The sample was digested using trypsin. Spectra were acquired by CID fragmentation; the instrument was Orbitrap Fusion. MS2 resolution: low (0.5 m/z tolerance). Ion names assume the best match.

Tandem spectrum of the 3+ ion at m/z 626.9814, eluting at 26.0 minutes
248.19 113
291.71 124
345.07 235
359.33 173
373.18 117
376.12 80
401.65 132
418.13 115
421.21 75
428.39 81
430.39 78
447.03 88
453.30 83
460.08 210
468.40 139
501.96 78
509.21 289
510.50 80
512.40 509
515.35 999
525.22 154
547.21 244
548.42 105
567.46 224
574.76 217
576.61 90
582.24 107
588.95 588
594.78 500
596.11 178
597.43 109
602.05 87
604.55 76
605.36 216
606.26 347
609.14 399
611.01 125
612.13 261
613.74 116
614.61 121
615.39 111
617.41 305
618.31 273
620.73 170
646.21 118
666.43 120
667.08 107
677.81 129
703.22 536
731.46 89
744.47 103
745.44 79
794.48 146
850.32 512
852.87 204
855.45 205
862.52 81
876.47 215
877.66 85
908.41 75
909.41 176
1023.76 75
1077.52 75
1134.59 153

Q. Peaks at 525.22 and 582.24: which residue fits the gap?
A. The difference is 57.02, which corresponds to glycine (G), residue mass 57.02.

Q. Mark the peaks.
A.
* 418.13 = y3 +QDR
* 547.21 = y4 +E
* 646.21 = y5 +V
* 703.22 = y6 +G
* 850.32 = y7 +F
* 1077.52 = y9 +GK[Acetyl]
* 1134.59 = y10 +G
* 677.81 = y12++ +GY
* 525.22 = b3 +[TMT6plex]-ASH
* 582.24 = b4 +G
* 291.71 = b4++
* 401.65 = b6++ +YG
* 430.39 = b7++ +G
* 515.35 = b8++ +K[Acetyl]
* 588.95 = b9++ +F
* 617.41 = b10++ +G
* 667.08 = b11++ +V
* 731.46 = b12++ +E
* 852.87 = b14++ +QD
* 501.96 = y8-H2O++
* 421.21 = b7-H2O++

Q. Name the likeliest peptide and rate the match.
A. [TMT6plex]-ASHGYGGK[Acetyl]FGVEQDR (very strong, 99%)

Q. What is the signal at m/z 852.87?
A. m/z 852.87 is due to b14++, that is, the first 14 residues (ASHGYGGKFGVEQD), charge 2+.

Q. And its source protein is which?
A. Src substrate cortactin (CTTN, Q14247), residues 80 to 94.

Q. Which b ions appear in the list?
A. b3, b4, b6, b7, b8, b9, b10, b11, b12 and b14.